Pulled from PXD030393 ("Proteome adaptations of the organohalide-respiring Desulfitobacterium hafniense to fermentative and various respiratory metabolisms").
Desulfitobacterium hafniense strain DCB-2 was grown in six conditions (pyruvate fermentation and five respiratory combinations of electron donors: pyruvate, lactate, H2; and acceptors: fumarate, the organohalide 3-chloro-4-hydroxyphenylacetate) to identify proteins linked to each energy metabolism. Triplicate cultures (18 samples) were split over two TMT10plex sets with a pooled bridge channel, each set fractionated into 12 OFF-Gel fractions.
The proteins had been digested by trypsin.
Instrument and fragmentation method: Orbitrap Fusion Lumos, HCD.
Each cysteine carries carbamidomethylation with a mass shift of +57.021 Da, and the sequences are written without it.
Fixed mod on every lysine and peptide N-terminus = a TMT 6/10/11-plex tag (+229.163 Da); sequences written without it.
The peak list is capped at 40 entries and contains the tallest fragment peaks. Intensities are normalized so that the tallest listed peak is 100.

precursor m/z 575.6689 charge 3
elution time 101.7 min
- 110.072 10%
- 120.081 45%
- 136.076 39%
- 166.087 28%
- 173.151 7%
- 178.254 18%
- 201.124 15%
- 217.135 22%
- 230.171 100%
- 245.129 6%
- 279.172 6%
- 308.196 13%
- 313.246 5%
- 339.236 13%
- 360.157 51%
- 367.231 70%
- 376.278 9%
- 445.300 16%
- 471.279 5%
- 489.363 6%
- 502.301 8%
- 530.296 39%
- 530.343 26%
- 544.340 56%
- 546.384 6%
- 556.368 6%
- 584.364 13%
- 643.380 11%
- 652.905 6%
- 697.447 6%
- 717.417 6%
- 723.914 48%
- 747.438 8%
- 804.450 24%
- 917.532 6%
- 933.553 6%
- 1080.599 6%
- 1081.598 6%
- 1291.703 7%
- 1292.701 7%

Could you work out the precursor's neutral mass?
1723.985 Da [(m/z − 1.00728) × 3].

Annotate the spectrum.
110.072,imm(H)
120.081,imm(F)
136.076,imm(Y)
166.087,y1
201.124,int. IS
217.135,int. PF-CO
230.171,whole tag
245.129,int. PF
279.172,y2
339.236,a1
360.157,int. PFD
367.231,b1
445.300,int. SK
502.301,a2
530.296,b2
544.340,b5^2
643.380,b3
717.417,int. KPFD
723.914,b8^2

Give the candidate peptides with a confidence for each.
HYISKPFDLF (confidence 99%)

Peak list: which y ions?
y1 and y2.